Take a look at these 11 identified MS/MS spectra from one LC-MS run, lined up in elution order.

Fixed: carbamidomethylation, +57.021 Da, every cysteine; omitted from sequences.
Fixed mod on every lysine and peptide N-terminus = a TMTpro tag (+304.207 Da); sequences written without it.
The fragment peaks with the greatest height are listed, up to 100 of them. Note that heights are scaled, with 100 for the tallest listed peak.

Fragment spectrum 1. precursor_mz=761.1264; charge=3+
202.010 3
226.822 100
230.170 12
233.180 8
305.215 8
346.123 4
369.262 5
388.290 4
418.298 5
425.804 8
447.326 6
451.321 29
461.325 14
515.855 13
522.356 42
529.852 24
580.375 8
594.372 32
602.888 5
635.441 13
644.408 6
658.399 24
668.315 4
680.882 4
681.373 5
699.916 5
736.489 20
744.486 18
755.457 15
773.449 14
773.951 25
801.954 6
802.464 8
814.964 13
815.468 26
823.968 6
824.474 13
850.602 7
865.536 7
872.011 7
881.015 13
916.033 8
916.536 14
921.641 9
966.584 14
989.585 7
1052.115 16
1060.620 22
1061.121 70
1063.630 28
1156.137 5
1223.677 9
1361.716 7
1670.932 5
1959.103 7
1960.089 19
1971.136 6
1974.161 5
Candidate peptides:
- KLAHEQTETLAK, high
Peak identities:
305.215  tag ion
369.262  b1^2+
425.804  b2^2+
451.321  y1
461.325  b3^2+
522.356  y2
529.852  b4^2+
594.372  b5^2+
635.441  y3
658.399  b6^2+
680.882  y9^2+
699.916  b7-H2O^2+
736.489  y4
755.457  parent-NH3^3+
773.449  b8^2+
773.951  b8^2+ iso1
814.964  b9-H2O^2+
815.468  b9-NH3^2+
823.968  b9^2+
850.602  b2
865.536  y5
872.011  b10-NH3^2+
916.033  b11^2+
916.536  b11^2+ iso1
921.641  b3
966.584  y6
1223.677  y8

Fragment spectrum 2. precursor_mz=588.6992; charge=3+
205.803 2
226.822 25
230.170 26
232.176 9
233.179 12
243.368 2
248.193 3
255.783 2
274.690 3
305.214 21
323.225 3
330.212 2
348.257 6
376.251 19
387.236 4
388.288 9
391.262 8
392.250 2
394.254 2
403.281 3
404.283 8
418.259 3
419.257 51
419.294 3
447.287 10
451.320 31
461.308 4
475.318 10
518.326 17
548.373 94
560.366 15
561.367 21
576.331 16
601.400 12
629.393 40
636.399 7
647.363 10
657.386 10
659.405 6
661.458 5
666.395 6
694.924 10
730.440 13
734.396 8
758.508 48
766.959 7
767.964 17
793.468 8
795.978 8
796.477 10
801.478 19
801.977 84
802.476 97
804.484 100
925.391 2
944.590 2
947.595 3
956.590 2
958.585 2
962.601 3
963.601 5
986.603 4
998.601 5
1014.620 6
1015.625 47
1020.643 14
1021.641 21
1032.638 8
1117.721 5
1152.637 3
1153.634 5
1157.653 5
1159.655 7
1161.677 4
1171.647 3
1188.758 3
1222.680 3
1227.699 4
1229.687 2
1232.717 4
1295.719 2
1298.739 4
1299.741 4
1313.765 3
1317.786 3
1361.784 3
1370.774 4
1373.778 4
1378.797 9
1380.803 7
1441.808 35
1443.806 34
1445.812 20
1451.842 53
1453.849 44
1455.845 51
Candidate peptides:
- AAEASFKK, fairly high
Peak identities:
305.214  tag ion
348.257  a1
376.251  b1
419.294  a2
447.287  b2
451.320  y1
576.331  b3
647.363  b4
657.386  b7^2+
659.405  y6^2+
694.924  y7^2+
734.396  b5
1117.721  y4
1188.758  y5
1313.765  b7
1317.786  y6

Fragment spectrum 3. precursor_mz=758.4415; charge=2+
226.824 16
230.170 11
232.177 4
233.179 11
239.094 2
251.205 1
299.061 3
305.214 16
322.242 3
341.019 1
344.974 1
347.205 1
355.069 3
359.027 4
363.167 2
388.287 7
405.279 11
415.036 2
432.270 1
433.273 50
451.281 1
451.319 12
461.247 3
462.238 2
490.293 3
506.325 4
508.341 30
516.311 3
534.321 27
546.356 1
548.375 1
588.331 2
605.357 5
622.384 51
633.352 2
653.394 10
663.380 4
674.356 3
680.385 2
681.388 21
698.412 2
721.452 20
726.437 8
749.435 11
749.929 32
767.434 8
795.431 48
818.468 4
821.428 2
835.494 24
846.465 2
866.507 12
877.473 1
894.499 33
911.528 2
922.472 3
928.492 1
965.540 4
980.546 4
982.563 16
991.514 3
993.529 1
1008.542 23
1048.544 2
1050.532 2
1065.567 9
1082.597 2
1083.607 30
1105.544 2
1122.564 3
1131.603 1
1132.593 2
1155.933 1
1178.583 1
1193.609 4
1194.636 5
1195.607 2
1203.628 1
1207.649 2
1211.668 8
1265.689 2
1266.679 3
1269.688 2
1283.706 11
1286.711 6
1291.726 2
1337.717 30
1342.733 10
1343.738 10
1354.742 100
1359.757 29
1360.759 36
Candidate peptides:
- QTFNVNGK, high
Peak identities:
305.214  tag ion
363.167  int. TFN
405.279  a1
433.273  b1
451.319  y1
462.238  int. TFNV
506.325  a2
508.341  y2
516.311  b2-H2O
534.321  b2
605.357  y3-NH3
622.384  y3
653.394  a3
663.380  b3-H2O
681.388  b3
721.452  y4
749.435  parent-H2O^2+
749.929  parent-NH3^2+
767.434  a4
795.431  b4
818.468  y5-NH3
835.494  y5
866.507  a5
877.473  b5-NH3
894.499  b5
965.540  y6-NH3
980.546  a6
982.563  y6
991.514  b6-NH3
1008.542  b6
1048.544  b7-NH3
1065.567  b7
1083.607  y7

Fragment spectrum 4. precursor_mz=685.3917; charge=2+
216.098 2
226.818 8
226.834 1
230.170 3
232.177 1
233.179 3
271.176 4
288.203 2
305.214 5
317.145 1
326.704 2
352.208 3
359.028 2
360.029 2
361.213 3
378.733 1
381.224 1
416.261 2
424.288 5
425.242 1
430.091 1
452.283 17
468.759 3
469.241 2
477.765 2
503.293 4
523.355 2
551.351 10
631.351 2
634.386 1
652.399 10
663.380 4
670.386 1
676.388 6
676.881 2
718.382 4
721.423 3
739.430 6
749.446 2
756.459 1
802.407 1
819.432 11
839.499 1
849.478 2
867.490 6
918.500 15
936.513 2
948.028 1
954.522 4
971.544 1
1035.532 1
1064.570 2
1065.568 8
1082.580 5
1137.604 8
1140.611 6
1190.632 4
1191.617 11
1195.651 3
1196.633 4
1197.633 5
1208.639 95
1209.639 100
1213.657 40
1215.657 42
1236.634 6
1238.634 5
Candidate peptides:
- FVTSQSQLR, high
Peak identities:
271.176  y2-NH3
288.203  y2
305.214  tag ion
317.145  int. TSQ
416.261  y3
424.288  a1
452.283  b1
503.293  y4
523.355  a2
551.351  b2
631.351  y5
634.386  b3-H2O
652.399  b3
676.388  parent-H2O^2+
676.881  parent-NH3^2+
718.382  y6
721.423  b4-H2O
739.430  b4
802.407  y7-NH3
819.432  y7
839.499  a5
849.478  b5-H2O
867.490  b5
918.500  y8
936.513  b6-H2O
954.522  b6
1064.570  b7-H2O
1082.580  b7

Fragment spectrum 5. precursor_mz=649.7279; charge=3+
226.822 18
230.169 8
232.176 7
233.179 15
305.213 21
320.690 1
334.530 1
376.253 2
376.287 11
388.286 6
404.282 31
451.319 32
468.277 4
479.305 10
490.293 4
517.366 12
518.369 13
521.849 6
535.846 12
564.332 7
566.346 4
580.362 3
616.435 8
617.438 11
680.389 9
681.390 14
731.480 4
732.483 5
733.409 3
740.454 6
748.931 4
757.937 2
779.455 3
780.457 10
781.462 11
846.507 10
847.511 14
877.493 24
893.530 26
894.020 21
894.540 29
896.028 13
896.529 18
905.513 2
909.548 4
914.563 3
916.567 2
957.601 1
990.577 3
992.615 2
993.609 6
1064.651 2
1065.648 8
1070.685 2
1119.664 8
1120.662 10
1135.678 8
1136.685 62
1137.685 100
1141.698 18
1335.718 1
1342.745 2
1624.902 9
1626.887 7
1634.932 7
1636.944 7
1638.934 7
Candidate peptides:
- YGKLPEAEK, fairly high
Peak identities:
305.213  tag ion
451.319  y1
468.277  b1
479.305  b3^2+
535.846  b4^2+
580.362  y2
740.454  y8^2+
748.931  b8^2+
877.493  y5
957.601  b3
990.577  y6
1070.685  b4

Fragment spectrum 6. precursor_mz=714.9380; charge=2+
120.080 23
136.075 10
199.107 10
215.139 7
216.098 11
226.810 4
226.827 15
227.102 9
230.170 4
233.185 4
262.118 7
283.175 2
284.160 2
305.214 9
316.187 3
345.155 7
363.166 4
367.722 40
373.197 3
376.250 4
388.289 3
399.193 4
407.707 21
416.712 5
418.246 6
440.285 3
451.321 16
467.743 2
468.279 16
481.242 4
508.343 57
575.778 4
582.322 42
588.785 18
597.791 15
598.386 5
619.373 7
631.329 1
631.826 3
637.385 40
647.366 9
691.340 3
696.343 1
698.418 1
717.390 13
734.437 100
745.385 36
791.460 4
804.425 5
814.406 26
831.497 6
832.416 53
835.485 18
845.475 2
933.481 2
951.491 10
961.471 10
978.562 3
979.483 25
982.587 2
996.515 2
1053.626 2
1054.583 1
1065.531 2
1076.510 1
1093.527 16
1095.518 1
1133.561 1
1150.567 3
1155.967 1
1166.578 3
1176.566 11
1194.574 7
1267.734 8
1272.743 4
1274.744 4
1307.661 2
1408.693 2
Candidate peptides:
- AAAEALFK, fairly high
Peak identities:
120.080  imm. F
305.214  tag ion
376.250  b1
451.321  y1
598.386  y2
619.373  a4
647.366  b4
831.497  b6
978.562  b7
982.587  y6
1053.626  y7
Likely co-fragmented peptide: YNYSFNTLTPEGK, 3+, precursor 714.72. Ions: y2 508.343, b2 582.322, y3 637.385, y4 734.437, b3 745.385, b4 832.416, y5 835.485, b5 979.483, b6 1093.527, b7 1194.574, b8 1307.661

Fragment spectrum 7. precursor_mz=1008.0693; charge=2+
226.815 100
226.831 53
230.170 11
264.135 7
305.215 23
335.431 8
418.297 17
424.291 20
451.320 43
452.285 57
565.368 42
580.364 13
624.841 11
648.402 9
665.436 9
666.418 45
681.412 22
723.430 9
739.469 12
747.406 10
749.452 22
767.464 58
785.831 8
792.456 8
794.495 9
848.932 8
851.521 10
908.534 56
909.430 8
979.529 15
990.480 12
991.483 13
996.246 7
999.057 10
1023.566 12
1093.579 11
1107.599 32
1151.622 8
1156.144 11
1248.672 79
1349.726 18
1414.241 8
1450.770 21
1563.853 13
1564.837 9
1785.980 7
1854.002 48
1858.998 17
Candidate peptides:
- FLTTPQDGGLTEK, high
Peak identities:
305.215  tag ion
424.291  a1
451.320  y1
452.285  b1
565.368  b2
580.364  y2
624.841  y9^2+
648.402  b3-H2O
666.418  b3
681.412  y3
739.469  a4
749.452  b4-H2O
767.464  b4
794.495  y4
851.521  y5
908.534  y6
999.057  parent-H2O^2+
1023.566  y7
1107.599  b7
1151.622  y8
1248.672  y9
1349.726  y10
1450.770  y11
1563.853  y12
1564.837  b12

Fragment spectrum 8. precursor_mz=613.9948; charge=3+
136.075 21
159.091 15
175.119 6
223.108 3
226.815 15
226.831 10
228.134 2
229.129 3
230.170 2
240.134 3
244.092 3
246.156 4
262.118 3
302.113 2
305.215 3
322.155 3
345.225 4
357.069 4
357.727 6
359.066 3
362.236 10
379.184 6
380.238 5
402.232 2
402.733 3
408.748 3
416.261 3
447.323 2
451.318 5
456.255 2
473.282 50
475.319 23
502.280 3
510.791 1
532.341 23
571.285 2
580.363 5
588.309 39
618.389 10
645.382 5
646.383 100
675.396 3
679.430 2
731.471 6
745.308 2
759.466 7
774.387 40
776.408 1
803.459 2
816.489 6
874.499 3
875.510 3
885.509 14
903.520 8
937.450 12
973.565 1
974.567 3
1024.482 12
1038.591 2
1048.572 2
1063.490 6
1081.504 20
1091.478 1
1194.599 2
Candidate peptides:
- GIGNIGSYWDGAVAR, high
Peak identities:
136.075  imm. Y
159.091  imm. W
175.119  y1
228.134  int. NI
229.129  y2-NH3
244.092  int. DGA
246.156  y2
302.113  int. WD
305.215  tag ion
345.225  y3
362.236  b1
379.184  y7-NH3^2+
416.261  y4
447.323  a2
456.255  y5-NH3
473.282  y5
475.319  b2
532.341  b3
571.285  y6-NH3
588.309  y6
618.389  a4
646.383  b4
731.471  a5
759.466  b5
774.387  y7
816.489  b6
885.509  b7-H2O
903.520  b7
937.450  y8
1024.482  y9
1048.572  b8-H2O
1063.490  y10-H2O
1081.504  y10
1194.599  y11

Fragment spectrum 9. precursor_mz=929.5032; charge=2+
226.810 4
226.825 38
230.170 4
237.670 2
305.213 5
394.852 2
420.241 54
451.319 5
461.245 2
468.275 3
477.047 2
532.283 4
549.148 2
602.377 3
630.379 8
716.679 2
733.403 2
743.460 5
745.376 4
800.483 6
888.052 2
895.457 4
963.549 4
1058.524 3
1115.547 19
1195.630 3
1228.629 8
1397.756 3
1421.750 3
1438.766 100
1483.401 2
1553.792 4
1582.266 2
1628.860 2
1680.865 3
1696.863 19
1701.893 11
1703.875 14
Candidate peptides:
- DPLLGYYSIAAQSR, high
Peak identities:
305.213  tag ion
420.241  b1
461.245  y4
532.283  y5
602.377  a3
630.379  b3
743.460  b4
800.483  b5
895.457  y8
963.549  b6
1058.524  y9
1115.547  y10
1195.630  b8-H2O
1228.629  y11
1397.756  b10
1421.750  y13-NH3
1438.766  y13

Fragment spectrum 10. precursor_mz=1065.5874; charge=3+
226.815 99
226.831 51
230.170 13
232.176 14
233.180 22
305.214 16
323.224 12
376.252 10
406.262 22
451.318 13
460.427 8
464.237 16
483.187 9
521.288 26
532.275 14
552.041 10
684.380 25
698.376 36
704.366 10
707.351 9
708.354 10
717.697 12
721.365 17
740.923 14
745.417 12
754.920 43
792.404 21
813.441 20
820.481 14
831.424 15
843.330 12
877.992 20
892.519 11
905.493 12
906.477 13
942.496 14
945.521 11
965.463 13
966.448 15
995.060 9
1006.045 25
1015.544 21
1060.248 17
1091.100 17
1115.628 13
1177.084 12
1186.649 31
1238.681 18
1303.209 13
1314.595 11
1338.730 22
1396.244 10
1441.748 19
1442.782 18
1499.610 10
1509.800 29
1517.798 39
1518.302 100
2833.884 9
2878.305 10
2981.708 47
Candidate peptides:
- TDAEALTSLKDQQAVAIQMHFLR, fairly high
Peak identities:
305.214  tag ion
406.262  b1
521.288  b2
721.365  b4
792.404  b5
831.424  y6
905.493  b6
995.060  y14^2+
1015.544  y8
1303.209  b19-H2O^2+
1441.748  y12

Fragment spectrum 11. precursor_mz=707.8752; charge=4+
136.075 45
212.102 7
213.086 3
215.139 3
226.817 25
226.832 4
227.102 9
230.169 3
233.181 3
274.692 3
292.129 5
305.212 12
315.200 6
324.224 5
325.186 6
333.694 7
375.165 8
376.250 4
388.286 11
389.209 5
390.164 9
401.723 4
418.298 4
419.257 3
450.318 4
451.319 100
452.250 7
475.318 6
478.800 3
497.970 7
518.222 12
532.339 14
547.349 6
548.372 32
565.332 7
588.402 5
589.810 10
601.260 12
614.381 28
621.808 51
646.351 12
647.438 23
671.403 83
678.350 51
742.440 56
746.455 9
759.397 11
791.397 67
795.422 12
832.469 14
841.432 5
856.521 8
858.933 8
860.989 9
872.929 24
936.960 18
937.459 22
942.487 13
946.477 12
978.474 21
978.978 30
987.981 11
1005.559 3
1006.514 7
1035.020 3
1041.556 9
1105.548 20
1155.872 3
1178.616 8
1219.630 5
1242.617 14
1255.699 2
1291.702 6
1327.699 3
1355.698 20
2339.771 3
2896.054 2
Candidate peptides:
- M[+15.9949]LTEFYHLPEYQTLAGYK, high
Peak identities:
136.075  imm. Y
215.139  int. LT
227.102  int. PE
292.129  int. YQ
305.212  tag ion
390.164  int. PEY
451.319  y1
452.250  b1
518.222  int. PEYQ
565.332  b2
614.381  y2
621.808  b7^2+
671.403  y3
678.350  b8^2+
742.440  y4
791.397  b10^2+
795.422  b4
872.929  b11^2+
936.960  b12^2+
937.459  b12^2+ iso1
942.487  b5
978.474  b13-H2O^2+
978.978  b13-NH3^2+
1035.020  b14-H2O^2+
1041.556  b6-CH4SO
1105.548  b6
1178.616  b7-CH4SO
1242.617  b7
1291.702  b8-CH4SO
1327.699  a8
1355.698  b8

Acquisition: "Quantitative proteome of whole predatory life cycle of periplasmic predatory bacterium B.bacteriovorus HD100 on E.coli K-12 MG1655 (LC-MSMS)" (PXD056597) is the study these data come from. The sample was taken from Bdellovibrio bacteriovorus HD100. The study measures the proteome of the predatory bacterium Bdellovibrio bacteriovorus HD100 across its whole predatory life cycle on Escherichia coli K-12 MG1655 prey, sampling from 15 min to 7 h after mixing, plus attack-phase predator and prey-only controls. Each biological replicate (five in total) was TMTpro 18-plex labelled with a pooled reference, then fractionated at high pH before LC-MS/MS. The sample: strain: HD100 and K-12 MG1655; material: cell pellet; genotype: wild type; medium: Ca/HEPES buffer. Digestion of the proteins employed trypsin. The instrument in this experiment was Orbitrap Fusion Lumos.